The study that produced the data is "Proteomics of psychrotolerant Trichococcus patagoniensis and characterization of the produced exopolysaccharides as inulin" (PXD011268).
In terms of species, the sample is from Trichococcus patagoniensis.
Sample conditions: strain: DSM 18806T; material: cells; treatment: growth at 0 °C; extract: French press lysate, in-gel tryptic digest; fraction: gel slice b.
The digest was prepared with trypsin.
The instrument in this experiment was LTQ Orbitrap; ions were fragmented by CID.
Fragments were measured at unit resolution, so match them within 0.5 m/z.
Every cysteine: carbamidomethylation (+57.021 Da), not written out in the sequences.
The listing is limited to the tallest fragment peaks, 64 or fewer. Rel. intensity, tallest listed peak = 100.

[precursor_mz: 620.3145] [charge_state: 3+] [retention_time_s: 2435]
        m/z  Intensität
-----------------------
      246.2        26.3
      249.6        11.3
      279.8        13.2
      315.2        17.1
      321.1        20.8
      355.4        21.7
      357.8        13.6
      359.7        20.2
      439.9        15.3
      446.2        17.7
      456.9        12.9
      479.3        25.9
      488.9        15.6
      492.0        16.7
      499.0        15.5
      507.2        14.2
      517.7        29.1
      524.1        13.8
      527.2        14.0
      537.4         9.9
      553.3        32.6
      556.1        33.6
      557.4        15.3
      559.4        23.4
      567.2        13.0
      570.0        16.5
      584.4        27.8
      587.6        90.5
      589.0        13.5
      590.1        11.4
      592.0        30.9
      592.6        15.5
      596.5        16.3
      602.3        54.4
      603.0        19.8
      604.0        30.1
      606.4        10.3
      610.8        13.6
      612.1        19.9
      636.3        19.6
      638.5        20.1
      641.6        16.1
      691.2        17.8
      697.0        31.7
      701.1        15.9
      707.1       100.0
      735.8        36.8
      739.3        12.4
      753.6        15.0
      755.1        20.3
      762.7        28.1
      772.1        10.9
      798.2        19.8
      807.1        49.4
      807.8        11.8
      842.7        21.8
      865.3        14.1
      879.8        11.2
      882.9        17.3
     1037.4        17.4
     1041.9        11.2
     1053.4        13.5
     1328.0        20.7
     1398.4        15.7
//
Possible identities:
* AQTPEEVQGLFAAAEAAR	90%
Modified residues: none; Theoretical neutral mass: 1857.9221 Da; Precursor error: -0.2 ppm; Share of listed intensity explained: 21%; Bond coverage: 7 of 17
Peak assignments:
ion	m/z
y2	246.2
y4	446.2
y10++	488.9
y12++	602.3
b5	527.2
b12++	636.3
b14++	707.1
b15++	772.1
b11-H2O++	592.0